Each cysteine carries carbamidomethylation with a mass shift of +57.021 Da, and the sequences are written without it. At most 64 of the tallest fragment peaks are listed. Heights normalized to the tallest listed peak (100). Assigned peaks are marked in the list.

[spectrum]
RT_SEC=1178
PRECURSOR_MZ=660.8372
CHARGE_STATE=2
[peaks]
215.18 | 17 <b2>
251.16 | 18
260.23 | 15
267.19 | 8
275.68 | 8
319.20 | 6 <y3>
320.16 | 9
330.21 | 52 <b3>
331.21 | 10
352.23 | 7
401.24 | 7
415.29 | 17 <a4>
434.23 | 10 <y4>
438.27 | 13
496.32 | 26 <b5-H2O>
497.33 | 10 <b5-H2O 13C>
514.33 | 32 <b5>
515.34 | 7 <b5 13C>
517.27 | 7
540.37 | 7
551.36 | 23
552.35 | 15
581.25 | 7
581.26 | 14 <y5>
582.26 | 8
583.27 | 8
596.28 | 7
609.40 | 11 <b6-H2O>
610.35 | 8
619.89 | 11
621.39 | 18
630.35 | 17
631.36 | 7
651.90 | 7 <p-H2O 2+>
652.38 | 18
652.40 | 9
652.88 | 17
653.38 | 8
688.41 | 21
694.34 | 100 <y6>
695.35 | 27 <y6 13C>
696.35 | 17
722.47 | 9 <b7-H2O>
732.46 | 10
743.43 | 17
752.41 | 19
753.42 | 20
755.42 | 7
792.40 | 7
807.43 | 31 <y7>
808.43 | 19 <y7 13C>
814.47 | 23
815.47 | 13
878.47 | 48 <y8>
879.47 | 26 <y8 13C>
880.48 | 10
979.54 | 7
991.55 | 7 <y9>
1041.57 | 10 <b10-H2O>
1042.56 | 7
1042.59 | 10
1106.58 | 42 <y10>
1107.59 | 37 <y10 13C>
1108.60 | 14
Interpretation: TIDLAILM(ox)DGDK
Assignment confidence: 99%
Mods: oxidation on M8; Elemental formula: C56H97N13O21S; Calculated monoisotopic mass: 1319.6643 Da; Precursor mass error: -3.3 ppm; Cleavages seen: 8 of 11; Protein: Metal resistance protein YCF1 (YCF1, P39109); Protein positions: 732-743; Taxon: Saccharomyces cerevisiae; Precursor neutral mass: 1319.660 Da; Residues whose order the peaks leave open: T1-I2, G10-K12

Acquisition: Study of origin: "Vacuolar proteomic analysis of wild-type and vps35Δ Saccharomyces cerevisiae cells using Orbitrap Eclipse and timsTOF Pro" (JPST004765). Organism(s): Saccharomyces cerevisiae. Experimental condition: strain: BY4741; material: isolated vacuoles; genotype: wild type; time: stationary phase. Protease for the digest: trypsin. The fragment scans are low resolution (about ±0.5 m/z).